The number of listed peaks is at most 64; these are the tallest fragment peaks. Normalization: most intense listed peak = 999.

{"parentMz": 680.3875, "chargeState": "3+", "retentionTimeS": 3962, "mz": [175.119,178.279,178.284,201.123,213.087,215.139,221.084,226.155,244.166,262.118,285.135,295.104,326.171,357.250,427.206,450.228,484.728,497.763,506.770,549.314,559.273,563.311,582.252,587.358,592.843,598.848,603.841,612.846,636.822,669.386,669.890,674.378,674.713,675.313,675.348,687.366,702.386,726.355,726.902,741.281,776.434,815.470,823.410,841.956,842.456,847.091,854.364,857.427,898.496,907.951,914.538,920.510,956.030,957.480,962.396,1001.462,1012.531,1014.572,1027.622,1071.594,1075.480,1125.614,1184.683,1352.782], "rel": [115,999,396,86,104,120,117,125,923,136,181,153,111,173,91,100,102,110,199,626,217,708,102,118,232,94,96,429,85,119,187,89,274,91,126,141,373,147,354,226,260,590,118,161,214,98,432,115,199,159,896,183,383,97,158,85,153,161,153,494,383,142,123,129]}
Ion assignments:
ion	m/z
int PD	213.087
y(2)-H2O	226.155
y(2)	244.166
int PDL	326.171
y(3)	357.250
b(8)²⁺	450.228
b(9)-H2O²⁺	497.763
b(9)²⁺	506.770
b(5)	559.273
b(10)²⁺	563.311
y(5)	587.358
b(11)-H2O²⁺	603.841
b(11)²⁺	612.846
b(12)²⁺	669.386
b(12)²⁺ iso1	669.890
p-H2O³⁺	674.378
p-NH3³⁺	674.713
b(6)	687.366
y(6)	702.386
b(13)²⁺	726.902
b(14)²⁺	776.434
y(7)	815.470
b(15)²⁺	841.956
b(15)²⁺ iso1	842.456
b(16)²⁺	898.496
y(8)	914.538
y(16)²⁺	920.510
y(17)²⁺	956.030
b(9)	1012.531
y(9)	1027.622
b(10)	1125.614
y(12)	1352.782
Candidate sequences:
  KAETEKPDLIVLDVMLPK (0.99)
PTMs: none
Molecular formula: C92H159N21O28S
Calculated monoisotopic mass: 2038.1384 Da
Share of listed intensity explained: 56%
Bonds covered: 13 of 17
Neutral mass: 2038.141 Da

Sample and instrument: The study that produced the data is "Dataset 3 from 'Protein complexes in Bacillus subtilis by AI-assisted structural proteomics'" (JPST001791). The specimen is from Bacillus subtilis subsp. subtilis str. 168. Recorded for this sample: strain: 168; material: cells, soluble proteome; treatment: in-cell crosslinking with DSSO; extract: crosslinked peptides enriched by cation exchange and size exclusion chromatography. Proteins were digested with trypsin. Which instrument? Orbitrap Fusion Lumos.